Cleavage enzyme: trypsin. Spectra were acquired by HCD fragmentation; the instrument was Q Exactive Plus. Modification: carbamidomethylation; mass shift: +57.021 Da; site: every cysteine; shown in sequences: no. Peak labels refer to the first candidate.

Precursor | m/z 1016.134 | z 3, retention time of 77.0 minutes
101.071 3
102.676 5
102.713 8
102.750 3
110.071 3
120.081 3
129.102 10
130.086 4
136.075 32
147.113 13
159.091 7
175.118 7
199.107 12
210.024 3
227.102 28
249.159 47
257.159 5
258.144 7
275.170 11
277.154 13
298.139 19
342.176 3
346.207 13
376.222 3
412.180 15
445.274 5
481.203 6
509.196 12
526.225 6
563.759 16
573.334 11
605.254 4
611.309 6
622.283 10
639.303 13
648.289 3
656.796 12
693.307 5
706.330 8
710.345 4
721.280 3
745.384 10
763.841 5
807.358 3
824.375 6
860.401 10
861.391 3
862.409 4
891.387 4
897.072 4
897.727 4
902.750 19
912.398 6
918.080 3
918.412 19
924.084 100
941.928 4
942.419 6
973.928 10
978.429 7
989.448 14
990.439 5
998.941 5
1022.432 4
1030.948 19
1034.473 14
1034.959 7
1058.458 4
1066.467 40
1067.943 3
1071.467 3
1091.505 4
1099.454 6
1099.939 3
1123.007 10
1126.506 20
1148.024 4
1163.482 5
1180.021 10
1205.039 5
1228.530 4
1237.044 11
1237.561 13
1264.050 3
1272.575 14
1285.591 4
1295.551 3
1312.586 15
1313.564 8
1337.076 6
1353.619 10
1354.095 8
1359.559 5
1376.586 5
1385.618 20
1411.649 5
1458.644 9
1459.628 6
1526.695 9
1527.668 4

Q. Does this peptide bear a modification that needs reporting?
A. Yes. Reportable: oxidation on M12.

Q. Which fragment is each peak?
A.
y1	147.113
y2	275.170
y3	346.207
y4	445.274
y5	573.334
y7	745.384
y8	860.401
y9	989.448
y10	1126.506
y10++	563.759
y11	1312.586
y11++	656.796
y12	1411.649
y12++	706.330
y13	1526.695
y13++	763.841
y17++	973.928
y18++	1030.948
y19++	1066.467
y20++	1123.007
y22++	1237.044
y23++	1272.575
y24++	1337.076
y25++	1385.618
y25+++	924.084
y26+++	978.429
b2	277.154
b21++	1180.021
y1-H2O	129.102
y1-NH3	130.086
y2-H2O	257.159
y2-NH3	258.144
y11-NH3	1295.551
y11-NH3++	648.289
y17-CH4SO++	941.928
y18-NH3++	1022.432
y19-CH4SO++	1034.473
y23-NH3++	1264.050
y25-CH4SO++	1353.619
y26-NH3++	1458.644
b22-H2O++	1228.530
a2	249.159
int PE-CO	199.107
int PE	227.102
int PEA	298.139
int NNL	342.176
int PEAN	412.180
int PEANN	526.225
int PEANNL	639.303
Q immonium	101.071
H immonium	110.071
Y immonium	136.075
W immonium	159.091

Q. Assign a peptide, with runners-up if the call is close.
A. LYPEANNLANSM[Oxidation]SVDVWHEDGDQVAQK, confident